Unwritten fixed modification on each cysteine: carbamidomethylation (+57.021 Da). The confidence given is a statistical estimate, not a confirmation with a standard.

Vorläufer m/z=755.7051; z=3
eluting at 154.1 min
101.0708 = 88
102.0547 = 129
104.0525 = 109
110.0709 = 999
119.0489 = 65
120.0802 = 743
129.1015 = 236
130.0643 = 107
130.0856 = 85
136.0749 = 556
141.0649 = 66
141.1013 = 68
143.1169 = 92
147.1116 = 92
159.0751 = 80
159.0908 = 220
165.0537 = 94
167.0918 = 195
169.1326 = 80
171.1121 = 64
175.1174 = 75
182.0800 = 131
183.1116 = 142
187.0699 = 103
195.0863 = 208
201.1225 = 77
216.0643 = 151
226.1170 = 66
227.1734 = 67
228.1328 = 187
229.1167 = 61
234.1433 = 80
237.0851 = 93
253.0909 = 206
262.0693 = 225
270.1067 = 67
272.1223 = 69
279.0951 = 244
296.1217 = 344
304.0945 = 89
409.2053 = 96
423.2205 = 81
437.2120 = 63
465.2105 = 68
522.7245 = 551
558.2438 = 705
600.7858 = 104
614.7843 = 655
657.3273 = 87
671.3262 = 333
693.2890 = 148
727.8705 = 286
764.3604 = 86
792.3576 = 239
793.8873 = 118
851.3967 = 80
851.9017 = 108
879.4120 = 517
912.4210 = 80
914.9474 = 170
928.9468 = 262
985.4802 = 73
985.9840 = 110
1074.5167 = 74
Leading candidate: HGPDSQAVHDALILMDGVINY - 99%
Chemical formula: C99H153N27O32S
Theoretical neutral mass: 2264.0896 Da
Precursor mass error: +1.7 ppm
Explained intensity: 68%
Bond coverage: 13 of 20
Taxon: Brugia malayi
Neutral mass: 2264.093 Da
Order not fixed by the main ion series: H1-G2, P3-A7, M15-G17
Assigned peaks:
immonium H	110.0709
b11 2+	558.2438
b12 2+	614.7843
immonium Y	136.0749
b10 2+	522.7245
b17 2+	879.4120
y2	296.1217
b13 2+	671.3262
b14 2+	727.8705
b18 2+	928.9468
y2-NH3	279.0951
b8	792.3576
b2	195.0863
internal HD	253.0909
a2	167.0918
internal IN	228.1328
b7	693.2890
y1	182.0800
b19 2+ 13C	985.9840
immonium M	104.0525
internal DA	187.0699
y3	409.2053
internal AV-CO	143.1169
internal MDG	304.0945
immonium Q	101.0708
a8	764.3604
internal DA-CO	159.0751
b19 2+	985.4802
internal DGV	272.1223
b9 2+	465.2105
internal GPD	270.1067
internal LI	227.1734
internal AV	171.1121
internal HDAL	437.2120

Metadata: The sample derives from Brugia malayi. Sample conditions: material: microfilariae; time: microfilariae; treatment: PNGase F deglycosylation in 18O water; extract: total tryptic peptides (no enrichment). Cleavage enzyme: trypsin. Fragmentation: HCD; instrument: Q Exactive.